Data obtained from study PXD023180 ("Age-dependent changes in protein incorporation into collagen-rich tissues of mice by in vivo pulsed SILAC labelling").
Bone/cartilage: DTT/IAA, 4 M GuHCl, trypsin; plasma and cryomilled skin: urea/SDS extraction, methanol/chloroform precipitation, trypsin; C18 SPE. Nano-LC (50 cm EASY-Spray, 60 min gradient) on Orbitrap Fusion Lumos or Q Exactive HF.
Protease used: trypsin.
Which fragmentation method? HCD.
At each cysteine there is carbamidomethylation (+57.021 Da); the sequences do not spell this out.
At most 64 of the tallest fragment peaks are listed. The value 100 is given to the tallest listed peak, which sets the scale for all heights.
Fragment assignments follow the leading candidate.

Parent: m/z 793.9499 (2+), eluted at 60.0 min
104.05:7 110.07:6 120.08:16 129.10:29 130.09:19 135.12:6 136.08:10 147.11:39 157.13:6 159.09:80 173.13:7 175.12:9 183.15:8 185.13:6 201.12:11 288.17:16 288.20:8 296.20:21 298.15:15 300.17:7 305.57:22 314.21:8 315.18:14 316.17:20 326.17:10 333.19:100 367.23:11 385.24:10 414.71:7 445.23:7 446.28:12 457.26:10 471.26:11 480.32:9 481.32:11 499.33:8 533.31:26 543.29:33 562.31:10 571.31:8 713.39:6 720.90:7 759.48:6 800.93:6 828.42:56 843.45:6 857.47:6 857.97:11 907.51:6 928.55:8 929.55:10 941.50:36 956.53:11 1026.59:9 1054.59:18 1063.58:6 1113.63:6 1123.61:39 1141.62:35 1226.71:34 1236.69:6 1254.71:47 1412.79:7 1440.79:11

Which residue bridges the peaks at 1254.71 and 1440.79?
The gap equals 186.08 and corresponds to tryptophan (W), which has a residue mass of 186.08.

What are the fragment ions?
147.11 -> y1 +K, 333.19 -> y2 +W, 446.28 -> y3 +I, 533.31 -> y4 +S, 759.48 -> y6 +LI, 315.18 -> b3 +GTR, 543.29 -> b5 +LD, 713.39 -> b7 +GL, 828.42 -> b8 +D, 414.71 -> b8^2, 941.50 -> b9 +L, 471.26 -> b9^2, 1054.59 -> b10 +I, 1141.62 -> b11 +S, 571.31 -> b11^2, 1254.71 -> b12 +I, 1440.79 -> b13 +W, 720.90 -> b13^2, 129.10 -> y1-H2O, 130.09 -> y1-NH3, 316.17 -> y2-NH3, 857.47 -> y7-NH3, 1026.59 -> y9-H2O, 298.15 -> b3-NH3, 1123.61 -> b11-H2O, 562.31 -> b11-H2O^2, 1236.69 -> b12-H2O, 1113.63 -> a11, 1226.71 -> a12, 1412.79 -> a13, 173.13 -> int IS-CO, 201.12 -> int IS, 296.20 -> int LIS-H2O, 300.17 -> int IW, 314.21 -> int LIS, 159.09 -> imm. W

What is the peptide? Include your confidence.
  GTRLDGLDLISIWK - 99%